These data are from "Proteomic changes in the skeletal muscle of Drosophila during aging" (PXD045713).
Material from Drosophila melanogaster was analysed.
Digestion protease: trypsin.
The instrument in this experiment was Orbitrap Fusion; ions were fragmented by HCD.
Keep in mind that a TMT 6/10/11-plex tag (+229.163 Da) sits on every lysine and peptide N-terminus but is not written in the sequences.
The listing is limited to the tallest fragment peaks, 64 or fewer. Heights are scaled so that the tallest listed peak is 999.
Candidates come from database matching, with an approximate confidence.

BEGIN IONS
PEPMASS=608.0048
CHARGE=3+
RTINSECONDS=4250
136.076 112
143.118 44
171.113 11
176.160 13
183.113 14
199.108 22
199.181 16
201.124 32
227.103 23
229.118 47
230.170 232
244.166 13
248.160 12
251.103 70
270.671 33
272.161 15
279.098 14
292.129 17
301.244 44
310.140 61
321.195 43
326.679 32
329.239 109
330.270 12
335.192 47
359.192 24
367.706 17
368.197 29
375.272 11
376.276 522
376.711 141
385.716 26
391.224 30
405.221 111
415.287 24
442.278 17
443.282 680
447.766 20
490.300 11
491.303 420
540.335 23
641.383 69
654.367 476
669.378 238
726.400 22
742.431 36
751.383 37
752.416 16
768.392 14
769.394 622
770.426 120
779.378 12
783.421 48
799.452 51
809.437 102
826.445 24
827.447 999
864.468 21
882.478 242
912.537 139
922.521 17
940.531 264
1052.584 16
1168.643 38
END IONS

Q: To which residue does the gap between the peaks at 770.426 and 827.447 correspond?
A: They sit 57.021 apart, and that matches glycine (G) (residue mass 57.021).

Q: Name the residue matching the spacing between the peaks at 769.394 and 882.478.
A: The interval measures 113.084 and matches leucine or isoleucine (L/I), residue mass 113.084.

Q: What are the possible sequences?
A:
* VNPETGIIDYDK - 99%

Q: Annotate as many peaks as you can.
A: Imm-Y = 136.076; int. GI-CO = 143.118; int. GI = 171.113; int. PE-CO = 199.108; int. ID-CO = 201.124; int. PE = 227.103; int. ID = 229.118; intact tag = 230.170; int. DY-CO = 251.103; int. TGI = 272.161; int. DY = 279.098; a1 = 301.244; b1 = 329.239; y1 = 376.276; a2 = 415.287; b2 = 443.282; y2 = 491.303; b3 = 540.335; a4 = 641.383; y3 = 654.367; b4 = 669.378; a5 = 742.431; y4-H2O = 751.383; b5-H2O = 752.416; y4 = 769.394; b5 = 770.426; a6 = 799.452; b6-H2O = 809.437; b6 = 827.447; y5-H2O = 864.468; y5 = 882.478; a7 = 912.537; b7-H2O = 922.521; b7 = 940.531; y7 = 1052.584; b9 = 1168.643

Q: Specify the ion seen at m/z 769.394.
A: What appears at m/z 769.394 is y4, namely the last 4 residues (DYDK), charge 1+.

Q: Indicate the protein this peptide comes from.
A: Serine hydroxymethyltransferase (Shmt, Q9W457), residues 229 to 240.

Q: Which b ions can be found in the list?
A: b1, b2, b3, b4, b5, b6, b7 and b9.

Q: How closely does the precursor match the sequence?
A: Using the theoretical m/z of 608.0048, one obtains an error of 0.0 ppm.